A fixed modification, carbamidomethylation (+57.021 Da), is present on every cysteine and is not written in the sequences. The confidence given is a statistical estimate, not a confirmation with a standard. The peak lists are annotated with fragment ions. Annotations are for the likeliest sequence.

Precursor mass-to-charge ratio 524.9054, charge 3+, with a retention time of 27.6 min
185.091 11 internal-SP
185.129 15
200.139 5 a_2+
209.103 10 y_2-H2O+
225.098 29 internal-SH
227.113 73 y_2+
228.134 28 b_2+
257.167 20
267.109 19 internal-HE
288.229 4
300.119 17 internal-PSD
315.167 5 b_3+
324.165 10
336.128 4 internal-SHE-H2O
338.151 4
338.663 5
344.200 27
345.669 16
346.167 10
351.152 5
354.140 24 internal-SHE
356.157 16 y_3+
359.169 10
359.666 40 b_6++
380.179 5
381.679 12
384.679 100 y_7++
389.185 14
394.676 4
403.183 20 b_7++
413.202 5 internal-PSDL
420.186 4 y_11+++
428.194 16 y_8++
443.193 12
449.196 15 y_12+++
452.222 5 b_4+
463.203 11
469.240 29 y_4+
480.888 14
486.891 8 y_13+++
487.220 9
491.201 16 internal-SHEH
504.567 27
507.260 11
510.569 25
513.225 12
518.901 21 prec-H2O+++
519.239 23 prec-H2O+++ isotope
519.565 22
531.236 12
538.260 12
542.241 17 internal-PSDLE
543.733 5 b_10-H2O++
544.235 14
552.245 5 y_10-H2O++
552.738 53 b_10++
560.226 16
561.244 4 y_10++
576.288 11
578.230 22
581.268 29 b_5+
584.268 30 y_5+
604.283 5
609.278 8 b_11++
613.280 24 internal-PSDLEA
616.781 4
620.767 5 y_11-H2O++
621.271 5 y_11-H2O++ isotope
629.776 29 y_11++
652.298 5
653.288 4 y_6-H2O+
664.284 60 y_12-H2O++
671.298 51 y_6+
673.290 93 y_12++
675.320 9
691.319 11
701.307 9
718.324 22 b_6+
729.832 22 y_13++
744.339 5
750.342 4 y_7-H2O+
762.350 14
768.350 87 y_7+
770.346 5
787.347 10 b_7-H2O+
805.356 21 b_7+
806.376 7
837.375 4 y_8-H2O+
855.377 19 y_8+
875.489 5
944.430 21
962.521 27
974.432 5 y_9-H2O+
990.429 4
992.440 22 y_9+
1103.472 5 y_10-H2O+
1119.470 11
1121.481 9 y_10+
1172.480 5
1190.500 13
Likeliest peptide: (+43.01)-AISHEHSPSDLEAH, 0.99
Mods: carbamylation on the N-terminus
Theoretical neutral mass: 1571.6964 Da
Share of listed intensity explained: 68%
Bonds covered: 12 of 13
Protein match: Serine/threonine-protein phosphatase 2A 65 kDa regulatory subunit A alpha isoform (PPP2R1A, P30153)
Taxon: Homo sapiens
Neutral mass: 1571.694 Da
Residues the ladder does not order: A13-H14

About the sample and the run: Organism of origin: Homo sapiens. The sample: strain: BT-474; material: cultured breast cancer cells; extract: full proteome, hydrophilic strong anion exchange fractionation; fraction: 20. Precursor fragmentation: HCD.